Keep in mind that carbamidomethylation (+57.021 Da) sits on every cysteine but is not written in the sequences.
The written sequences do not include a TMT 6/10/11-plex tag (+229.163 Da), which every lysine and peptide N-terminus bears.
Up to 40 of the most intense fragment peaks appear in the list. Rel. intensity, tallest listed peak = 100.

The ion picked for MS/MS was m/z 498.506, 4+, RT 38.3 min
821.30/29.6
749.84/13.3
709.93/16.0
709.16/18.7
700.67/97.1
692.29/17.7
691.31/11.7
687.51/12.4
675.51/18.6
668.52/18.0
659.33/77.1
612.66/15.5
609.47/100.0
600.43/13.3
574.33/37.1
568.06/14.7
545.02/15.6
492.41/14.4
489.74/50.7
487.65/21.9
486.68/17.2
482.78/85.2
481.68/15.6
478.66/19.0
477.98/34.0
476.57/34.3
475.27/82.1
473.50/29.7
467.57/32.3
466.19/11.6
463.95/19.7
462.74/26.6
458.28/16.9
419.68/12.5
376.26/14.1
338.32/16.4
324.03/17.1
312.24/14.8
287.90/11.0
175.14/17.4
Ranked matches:
1. AM[Oxidation]LGTHTMEVTVYHR (about even)
2. AMLGTHTM[Oxidation]EVTVYHR (about even)
Positional isomers that this scan does not fully resolve.
From protein: Melanocyte protein PMEL (PMEL, P40967) | Measured neutral mass: 1989.995 Da
Annotated peaks for the first candidate:
- 609.47: b9++
- 700.67: b11-H2O++
- 475.27: y3
- 659.33: b10++
- 574.33: y4
- 477.98: y12+++
- 675.51: y5
- 175.14: y1
- 458.28: y3-NH3
- 338.32: y5++
- 545.02: b8++
- 312.24: y2
- 687.51: y11++
- 287.90: y4++

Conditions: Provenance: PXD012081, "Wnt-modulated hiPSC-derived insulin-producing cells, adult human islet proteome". The biological material was derived from Homo sapiens. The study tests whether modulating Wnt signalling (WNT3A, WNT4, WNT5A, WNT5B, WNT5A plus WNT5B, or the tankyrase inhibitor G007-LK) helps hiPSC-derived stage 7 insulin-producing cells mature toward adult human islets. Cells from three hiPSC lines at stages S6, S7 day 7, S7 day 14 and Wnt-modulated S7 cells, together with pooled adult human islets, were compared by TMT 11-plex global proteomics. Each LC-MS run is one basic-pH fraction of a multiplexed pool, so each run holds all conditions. Sample details: run type: fraction series; material: hiPSC-derived pancreatic endocrine cells and adult pancreatic islets (mixed in TMT pool); extract: basic pH reversed-phase peptide fraction. The proteins had been digested by trypsin. Recorded with CID fragmentation (instrument: Orbitrap Fusion). Fragment tolerance: 0.5 m/z.